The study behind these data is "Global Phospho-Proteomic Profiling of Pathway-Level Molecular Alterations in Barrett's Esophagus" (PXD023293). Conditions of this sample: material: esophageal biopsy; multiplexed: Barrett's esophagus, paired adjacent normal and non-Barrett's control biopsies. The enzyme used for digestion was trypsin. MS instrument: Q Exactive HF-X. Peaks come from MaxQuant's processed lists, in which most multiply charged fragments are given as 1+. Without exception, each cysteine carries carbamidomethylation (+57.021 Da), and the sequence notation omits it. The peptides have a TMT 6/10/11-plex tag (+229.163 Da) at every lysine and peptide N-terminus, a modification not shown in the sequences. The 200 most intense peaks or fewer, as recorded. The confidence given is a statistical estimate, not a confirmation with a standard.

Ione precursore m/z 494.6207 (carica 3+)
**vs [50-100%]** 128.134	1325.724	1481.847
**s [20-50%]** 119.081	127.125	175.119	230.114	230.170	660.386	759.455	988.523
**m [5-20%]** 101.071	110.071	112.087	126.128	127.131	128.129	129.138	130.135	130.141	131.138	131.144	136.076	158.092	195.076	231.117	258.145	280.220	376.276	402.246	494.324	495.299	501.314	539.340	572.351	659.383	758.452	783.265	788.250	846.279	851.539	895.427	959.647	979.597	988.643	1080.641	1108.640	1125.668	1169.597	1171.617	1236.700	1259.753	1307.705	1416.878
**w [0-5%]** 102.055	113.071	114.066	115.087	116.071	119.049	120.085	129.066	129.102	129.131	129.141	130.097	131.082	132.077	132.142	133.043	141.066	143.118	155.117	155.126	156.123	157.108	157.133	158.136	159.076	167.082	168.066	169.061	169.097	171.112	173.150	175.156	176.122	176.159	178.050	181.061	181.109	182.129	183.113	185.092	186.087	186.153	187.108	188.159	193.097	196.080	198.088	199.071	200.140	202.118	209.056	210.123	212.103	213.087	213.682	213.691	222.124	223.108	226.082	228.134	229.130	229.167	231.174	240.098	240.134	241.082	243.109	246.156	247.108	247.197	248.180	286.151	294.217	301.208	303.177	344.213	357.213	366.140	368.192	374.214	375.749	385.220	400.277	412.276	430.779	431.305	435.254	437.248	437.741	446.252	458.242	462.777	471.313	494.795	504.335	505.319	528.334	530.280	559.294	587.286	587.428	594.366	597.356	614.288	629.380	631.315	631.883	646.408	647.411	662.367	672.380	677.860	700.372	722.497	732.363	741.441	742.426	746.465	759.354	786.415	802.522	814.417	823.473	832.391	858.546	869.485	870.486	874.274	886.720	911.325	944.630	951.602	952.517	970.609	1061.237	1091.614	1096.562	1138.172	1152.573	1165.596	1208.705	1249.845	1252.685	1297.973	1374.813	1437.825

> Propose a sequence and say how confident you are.
KYTQEQAR, 99%

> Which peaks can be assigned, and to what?
101.071 -> Imm-Q; 102.055 -> Imm-E; 112.087 -> Imm-R-NH3; 126.128 -> tag reporter; 127.125 -> tag reporter; 127.131 -> tag reporter; 128.129 -> tag reporter; 128.134 -> tag reporter; 129.131 -> tag reporter; 129.138 -> tag reporter; 129.141 -> tag reporter; 130.135 -> tag reporter; 130.141 -> tag reporter; 131.138 -> tag reporter; 131.144 -> tag reporter; 132.142 -> tag reporter 13C; 136.076 -> Imm-Y; 157.108 -> y1-H2O; 158.092 -> y1-NH3; 175.119 -> y1; 176.122 -> y1 13C; 229.130 -> y2-NH3; 230.170 -> whole tag; 231.174 -> whole tag 13C; 246.156 -> y2; 294.217 -> b1(2+); 374.214 -> y3; 375.749 -> b2(2+); 587.428 -> b1; 614.288 -> y5-NH3; 631.315 -> y5; 722.497 -> a2; 732.363 -> y6; 851.539 -> b3; 895.427 -> y7; 951.602 -> a4; 979.597 -> b4; 1080.641 -> a5; 1091.614 -> b5-NH3; 1108.640 -> b5; 1208.705 -> a6; 1236.700 -> b6; 1481.847 -> prec